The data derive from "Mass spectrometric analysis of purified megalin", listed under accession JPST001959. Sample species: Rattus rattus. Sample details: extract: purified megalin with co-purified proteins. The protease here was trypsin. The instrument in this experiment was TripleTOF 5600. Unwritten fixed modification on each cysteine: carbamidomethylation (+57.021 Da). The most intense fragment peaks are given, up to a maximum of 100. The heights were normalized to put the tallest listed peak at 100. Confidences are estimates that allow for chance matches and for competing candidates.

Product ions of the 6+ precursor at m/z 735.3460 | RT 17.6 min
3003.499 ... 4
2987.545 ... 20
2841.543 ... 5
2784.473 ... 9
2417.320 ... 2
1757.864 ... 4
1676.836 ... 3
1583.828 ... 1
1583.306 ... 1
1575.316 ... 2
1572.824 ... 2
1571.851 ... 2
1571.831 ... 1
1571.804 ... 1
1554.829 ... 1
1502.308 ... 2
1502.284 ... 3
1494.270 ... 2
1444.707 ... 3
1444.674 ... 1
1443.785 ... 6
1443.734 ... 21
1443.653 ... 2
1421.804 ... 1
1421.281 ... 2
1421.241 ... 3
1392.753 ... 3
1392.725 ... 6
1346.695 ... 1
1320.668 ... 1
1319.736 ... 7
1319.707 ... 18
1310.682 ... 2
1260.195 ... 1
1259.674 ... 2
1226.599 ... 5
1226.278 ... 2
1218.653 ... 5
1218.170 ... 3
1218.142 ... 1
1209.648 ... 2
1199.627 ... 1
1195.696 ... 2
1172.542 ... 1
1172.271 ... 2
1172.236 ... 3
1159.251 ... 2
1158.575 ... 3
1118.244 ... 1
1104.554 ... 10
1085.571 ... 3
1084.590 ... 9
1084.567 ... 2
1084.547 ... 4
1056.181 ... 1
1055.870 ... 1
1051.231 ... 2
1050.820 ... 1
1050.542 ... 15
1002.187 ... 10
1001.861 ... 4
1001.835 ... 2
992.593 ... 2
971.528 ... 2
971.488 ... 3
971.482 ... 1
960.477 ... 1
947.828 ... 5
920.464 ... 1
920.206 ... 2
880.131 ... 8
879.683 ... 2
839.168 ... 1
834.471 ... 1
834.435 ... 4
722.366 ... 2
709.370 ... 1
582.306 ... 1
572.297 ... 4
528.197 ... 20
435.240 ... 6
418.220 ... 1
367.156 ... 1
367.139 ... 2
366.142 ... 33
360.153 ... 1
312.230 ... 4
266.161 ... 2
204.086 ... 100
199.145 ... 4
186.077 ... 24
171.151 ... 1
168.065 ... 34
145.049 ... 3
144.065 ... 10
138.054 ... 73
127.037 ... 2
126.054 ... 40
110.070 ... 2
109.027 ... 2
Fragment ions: {"435.240": "y3", "572.297": "y4", "834.435": "y6", "971.482": "y7", "1084.567": "y8", "1443.734": "y11", "722.366": "y11 2+", "1571.804": "y12", "199.145": "b2", "312.230": "b3", "992.593": "b9", "171.151": "a2", "138.054": "ox HexNAc fragment", "144.065": "ox HexNAc fragment", "168.065": "ox HexNAc-2H2O", "186.077": "ox HexNAc-H2O", "204.086": "ox HexNAc", "366.142": "ox HexHexNAc", "528.197": "ox Hex2HexNAc", "880.131": "Y1 3+", "947.828": "Y2 3+", "1001.835": "Y3 3+", "1055.870": "Y4 3+", "1218.142": "Y0 2+", "1319.707": "Y1 2+", "1392.725": "Y1+Fuc 2+", "1421.241": "Y2 2+", "1494.270": "Y2+Fuc 2+", "1502.284": "Y3 2+", "1583.306": "Y4 2+", "2784.473": "Y1+Fuc", "2987.545": "Y2+Fuc", "3003.499": "Y3", "266.161": "internal-HK", "709.370": "internal-PFDIHV", "110.070": "immonium H", "1085.571": "y8 13C"}
Leading candidate: VVLVN(+1971.72)TTHKPFDIHVYHPYR
Estimated confidence: 90%
Modifications: an N-glycan of composition HexNAc5Hex5Fuc1 on N5; Elemental formula: C191H296N36O82; Mass error: +5.1 ppm; Backbone bonds with an ion: 9 of 19